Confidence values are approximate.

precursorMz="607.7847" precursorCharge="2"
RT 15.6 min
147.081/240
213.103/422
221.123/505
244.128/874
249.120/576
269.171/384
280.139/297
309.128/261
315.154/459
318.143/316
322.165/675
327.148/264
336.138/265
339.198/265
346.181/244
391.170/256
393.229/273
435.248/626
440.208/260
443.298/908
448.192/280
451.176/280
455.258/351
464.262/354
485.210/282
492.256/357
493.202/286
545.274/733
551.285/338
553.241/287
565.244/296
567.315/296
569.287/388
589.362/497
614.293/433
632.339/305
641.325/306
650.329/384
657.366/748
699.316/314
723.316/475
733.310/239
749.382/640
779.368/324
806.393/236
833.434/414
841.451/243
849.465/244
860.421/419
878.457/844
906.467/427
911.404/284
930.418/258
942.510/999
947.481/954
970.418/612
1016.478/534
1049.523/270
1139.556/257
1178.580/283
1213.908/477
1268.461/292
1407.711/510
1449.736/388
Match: TFSGVASVESSSG (99%)
Mods: none | Chemical formula: C50H79N13O22 | Calculated monoisotopic mass: 1213.5463 Da | Explained intensity: 30% | Protein match: Alpha-2-HS-glycoprotein (AHSG, P12763) | Position in protein: 314-326 | Protein's organism: Bos taurus | Order not fixed by the main ion series: T1-F2, S3-V5, A6-S7
Matched peaks: 221.123 = a2, 244.128 = int(SGV), 249.120 = b2, 318.143 = b3-H2O, 464.262 = a5, 492.256 = b5, 545.274 = b6-H2O, 565.244 = y6, 650.329 = b7, 723.316 = y8, 749.382 = b8, 860.421 = b9-H2O, 878.457 = b9, 947.481 = b10-H2O, 1139.556 = b12

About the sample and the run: Sample organism: Homo sapiens. The sample: run type: fraction series; strain: IHW09075; material: HLA-homozygous B lymphoblastoid cells; medium: RPMI with 15% fetal bovine serum and sodium pyruvate; extract: HLA-DQ-bound peptides (SPVL3 antibody affinity eluate); fraction: RP-HPLC fraction 18. Measurement was carried out with no protease digestion. Instrument: TripleTOF 5600.